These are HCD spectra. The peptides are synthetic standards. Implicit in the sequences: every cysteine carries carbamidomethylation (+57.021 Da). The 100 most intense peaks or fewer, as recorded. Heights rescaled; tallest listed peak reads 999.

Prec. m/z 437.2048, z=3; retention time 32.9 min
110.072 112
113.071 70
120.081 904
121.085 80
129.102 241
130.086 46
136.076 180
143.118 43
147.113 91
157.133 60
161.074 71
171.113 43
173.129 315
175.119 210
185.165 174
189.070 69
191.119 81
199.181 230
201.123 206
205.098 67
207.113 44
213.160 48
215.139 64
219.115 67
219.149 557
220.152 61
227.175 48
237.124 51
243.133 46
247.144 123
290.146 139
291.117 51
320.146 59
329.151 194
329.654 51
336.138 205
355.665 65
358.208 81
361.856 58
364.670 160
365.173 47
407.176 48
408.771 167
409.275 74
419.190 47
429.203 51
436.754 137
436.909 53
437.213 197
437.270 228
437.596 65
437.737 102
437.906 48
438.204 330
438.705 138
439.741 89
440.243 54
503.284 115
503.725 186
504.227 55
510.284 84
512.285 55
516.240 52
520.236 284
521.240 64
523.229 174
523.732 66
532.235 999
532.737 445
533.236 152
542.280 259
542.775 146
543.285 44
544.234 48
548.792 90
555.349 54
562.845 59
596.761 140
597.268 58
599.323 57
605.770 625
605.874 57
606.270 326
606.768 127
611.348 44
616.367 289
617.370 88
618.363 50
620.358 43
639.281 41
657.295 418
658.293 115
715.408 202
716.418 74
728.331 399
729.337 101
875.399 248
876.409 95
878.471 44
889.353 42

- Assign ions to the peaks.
  y9++ at 532.235 | imm F at 120.081 | y10++ at 605.770 | a2 at 219.149 | y9++ isotope at 532.737 | y5 at 657.295 | y6 at 728.331 | y10++ isotope at 606.270 | y4 at 520.236 | y7 at 875.399 | y1 at 175.119 | internal FGM at 336.138 | y5++ at 329.151 | y8++ at 503.725 | y9-H2O++ at 523.229 | y6++ at 364.670 | y9++ 2nd isotope at 533.236 | y10-H2O++ at 596.761 | y2 at 290.146 | y10++ 2nd isotope at 606.768 | b2 at 247.144 | y5 isotope at 658.293 | imm H at 110.072 | y6 isotope at 729.337 | y7 isotope at 876.409 | internal FA-CO at 191.119 | imm F isotope at 121.085 | internal GM-CO at 161.074 | internal GM at 189.070 | internal FG at 205.098 | internal FA at 219.115 | y9-H2O++ isotope at 523.732 | y6-H2O++ at 355.665 | y4 isotope at 521.240 | a2 isotope at 220.152 | y5-H2O++ at 320.146 | y10-H2O++ isotope at 597.268 | y8++ isotope at 504.227 | y7-H2O++ at 429.203 | y5++ isotope at 329.654 | internal GMFA at 407.176 | y3 at 419.190 | y6++ isotope at 365.173 | y5-H2O at 639.281

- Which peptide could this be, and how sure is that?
  VFGMFAHTEDR (99%)

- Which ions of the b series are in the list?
  b2.

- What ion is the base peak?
  Assignment for m/z 532.235: y9++, i.e. the last 9 residues (GMFAHTEDR), charge 2+.